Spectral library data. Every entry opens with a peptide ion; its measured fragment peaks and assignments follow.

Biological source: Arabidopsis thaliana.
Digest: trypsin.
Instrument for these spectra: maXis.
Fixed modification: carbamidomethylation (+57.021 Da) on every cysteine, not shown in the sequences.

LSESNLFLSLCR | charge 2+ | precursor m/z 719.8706
```
  304.115, 5 (int. SES)
  318.123, 5 (y2-NH3)
  330.162, 5 (b3)
  333.149, 4
  347.650, 5
  358.165, 4
  374.238, 4
  391.242, 5
  399.184, 6 (b4-H2O)
  410.131, 4
  416.207, 7
  427.214, 7
  427.256, 5
  448.232, 6 (y3)
  472.274, 6
  474.258, 4
  484.745, 5
  486.214, 5
  486.274, 7
  493.264, 5
  496.205, 12
  514.211, 9 (b5-NH3)
  518.235, 5 (y4-NH3)
  531.242, 8 (b5)
  535.264, 50 (y4)
  538.272, 7
  549.271, 5
  581.298, 8
  599.304, 7
  606.302, 4
  616.325, 8 (a6)
  627.309, 5
  642.266, 5
  644.326, 10 (b6)
  648.350, 39 (y5)
  654.323, 5 (y11-H2O++)
  696.354, 5
  700.348, 5
  712.381, 5
  744.457, 5
  763.328, 4
  774.372, 6 (b7-NH3)
  778.397, 5 (y6-NH3)
  795.415, 100 (y6)
  830.425, 4
  834.495, 5
  859.487, 6
  908.499, 32 (y7)
  916.498, 5
  931.488, 9
  945.406, 4
  953.526, 11
  971.540, 6
  1022.544, 26 (y8)
  1029.600, 7
  1034.517, 4
  1092.550, 7 (y9-NH3)
  1109.579, 25 (y9)
  1159.594, 4
  1180.547, 5
  1181.610, 5
  1238.615, 14 (y10)
  1269.645, 6
  1325.641, 18 (y11)
```
Confidence in the match: secure, 99%